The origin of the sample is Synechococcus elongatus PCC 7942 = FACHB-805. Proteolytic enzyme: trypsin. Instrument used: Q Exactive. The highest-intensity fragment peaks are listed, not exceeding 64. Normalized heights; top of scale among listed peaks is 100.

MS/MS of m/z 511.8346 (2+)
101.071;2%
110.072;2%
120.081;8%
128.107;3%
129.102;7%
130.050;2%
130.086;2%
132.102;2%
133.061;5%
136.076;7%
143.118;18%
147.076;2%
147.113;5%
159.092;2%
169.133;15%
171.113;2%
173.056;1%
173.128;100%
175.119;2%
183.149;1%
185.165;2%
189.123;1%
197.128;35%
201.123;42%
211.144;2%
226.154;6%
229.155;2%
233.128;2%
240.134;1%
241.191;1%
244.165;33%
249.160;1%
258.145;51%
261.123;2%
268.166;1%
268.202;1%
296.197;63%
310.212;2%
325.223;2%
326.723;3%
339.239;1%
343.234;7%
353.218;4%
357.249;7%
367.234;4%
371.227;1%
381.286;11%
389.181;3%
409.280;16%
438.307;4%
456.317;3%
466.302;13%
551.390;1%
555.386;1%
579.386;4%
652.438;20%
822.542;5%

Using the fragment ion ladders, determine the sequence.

At charge 2+, a precursor m/z of 511.8346 gives a neutral mass of 1021.655 Da.

The y-ion series, read from the C-terminus, with a start of 19.018 (water plus a proton):
y1 147.113: +128.095 = K
y2 244.165: +97.052 = P
y3 357.249: +113.084 = L/I
y4 456.317: +99.068 = V
y5 555.386: +99.069 = V
y6 652.438: +97.052 = P
y8 822.542: +170.104 = a gap (could be A + V, or G + L/I, in either order)
Step from the last y ion to MH+: 200.12 = a gap (could be L/I + S, or T + V, in either order)

The b-ion series, read from the N-terminus, with a start of 1.007 (one proton):
b2 201.123: +200.116 = a gap (could be L/I + S, or T + V, in either order)
b3 258.145: +57.022 = G
b4 371.227: +113.082 = L/I

From these steps alone: [200.116 Da]GLPVVLPK. Any L could be I.

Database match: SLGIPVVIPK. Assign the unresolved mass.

SL accounts for the 200.116 gap (calc. 200.116).
The peptide's calculated mass is 1021.654 Da.

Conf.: very high
Ions assigned:
y1-H2O 129.102
y1-NH3 130.086
internal LG-CO 143.118
y1 147.113
internal PV-CO 169.133
internal LG 171.113
a2 173.128
internal IP-CO 183.149
internal PV 197.128
b2 201.123
internal IP 211.144
y2-H2O 226.154
b3-H2O 240.134
y2 244.165
b3 258.145
internal GIP 268.166
internal PVV 296.197
internal IPV 310.212
y6++ 326.723
y3-H2O 339.239
a4 343.234
b4-H2O 353.218
y3 357.249
internal GIPV 367.234
b4 371.227
internal IPVV 409.280
y4-H2O 438.307
y4 456.317
y5 555.386
y6 652.438
y8 822.542